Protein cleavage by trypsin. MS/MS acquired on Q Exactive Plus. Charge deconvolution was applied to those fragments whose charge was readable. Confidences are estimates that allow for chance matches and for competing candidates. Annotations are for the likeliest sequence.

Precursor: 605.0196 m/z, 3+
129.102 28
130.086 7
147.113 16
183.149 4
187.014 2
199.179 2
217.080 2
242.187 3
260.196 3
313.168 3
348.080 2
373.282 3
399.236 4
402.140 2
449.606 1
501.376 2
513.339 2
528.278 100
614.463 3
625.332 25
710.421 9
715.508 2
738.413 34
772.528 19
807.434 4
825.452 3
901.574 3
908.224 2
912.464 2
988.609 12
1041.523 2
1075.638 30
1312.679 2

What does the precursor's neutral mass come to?
1812.037 Da; that is (m/z − 1.00728) times 3.

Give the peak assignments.
* 129.10 = y1-H2O
* 130.09 = y1-NH3
* 147.11 = y1
* 217.08 = internal SE
* 242.19 = y2-H2O
* 260.20 = y2
* 313.17 = b5^2
* 373.28 = y3
* 399.24 = b3
* 501.38 = y4
* 528.28 = b4
* 614.46 = y5
* 625.33 = b5
* 710.42 = a6
* 715.51 = y6
* 738.41 = b6
* 772.53 = y7
* 807.43 = b7-H2O
* 825.45 = b7
* 901.57 = y8
* 988.61 = y9
* 1041.52 = b9
* 1075.64 = y10
* 1312.68 = b12

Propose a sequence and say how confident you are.
1) RLEEPISSEGTLKILK: very high

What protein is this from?
Dihydroxy-acid dehydratase (ilvD, A0A060HN71), residues 368 to 383.